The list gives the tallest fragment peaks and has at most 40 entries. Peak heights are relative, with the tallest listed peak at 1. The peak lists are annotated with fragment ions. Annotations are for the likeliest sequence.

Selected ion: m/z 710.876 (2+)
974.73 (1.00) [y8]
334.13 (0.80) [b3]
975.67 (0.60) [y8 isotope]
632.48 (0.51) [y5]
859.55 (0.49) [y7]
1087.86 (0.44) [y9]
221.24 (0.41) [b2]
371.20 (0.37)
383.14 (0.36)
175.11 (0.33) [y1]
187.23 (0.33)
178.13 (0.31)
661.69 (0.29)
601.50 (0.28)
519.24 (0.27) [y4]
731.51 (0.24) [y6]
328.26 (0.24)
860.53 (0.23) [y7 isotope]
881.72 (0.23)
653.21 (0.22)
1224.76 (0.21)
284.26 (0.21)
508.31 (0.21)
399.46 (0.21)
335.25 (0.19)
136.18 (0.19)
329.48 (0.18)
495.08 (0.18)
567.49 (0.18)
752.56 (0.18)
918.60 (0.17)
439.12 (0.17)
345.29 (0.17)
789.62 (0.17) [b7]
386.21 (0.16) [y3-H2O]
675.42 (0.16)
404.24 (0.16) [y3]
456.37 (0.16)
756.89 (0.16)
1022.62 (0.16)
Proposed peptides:
* YGLIDQVIDQTR	99%
PTMs: none
Monoisotopic mass: 1419.7358 Da
Matched intensity: 51%
Backbone bonds with an ion: 9 of 11
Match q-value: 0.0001
Source protein: ATP-dependent Clp protease proteolytic subunit (clpP, Q9RSZ7)
Protein positions: 186-197
Observed mass: 1419.737 Da

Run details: Source organism: Deinococcus radiodurans R1 = ATCC 13939 = DSM 20539. Lysates were pulled down with biotinylated 8-oxoG or unmodified 24-mer RNA on streptavidin beads and eluted with high salt. The eluate was run briefly into SDS-PAGE and digested with trypsin in-gel. LC-MS/MS on Orbitrap, with Sequest HT spectral counting. Conditions of this sample: strain: R1 (ATCC 13939); material: whole-cell lysate; genotype: wild type; treatment: 8-oxoG-modified RNA bait; medium: TGY; time: harvested at OD600 0.8; extract: RNA affinity pull-down eluate. Protein cleavage by trypsin. Fragmentation | HCD. MS2 resolution: low (0.5 m/z tolerance).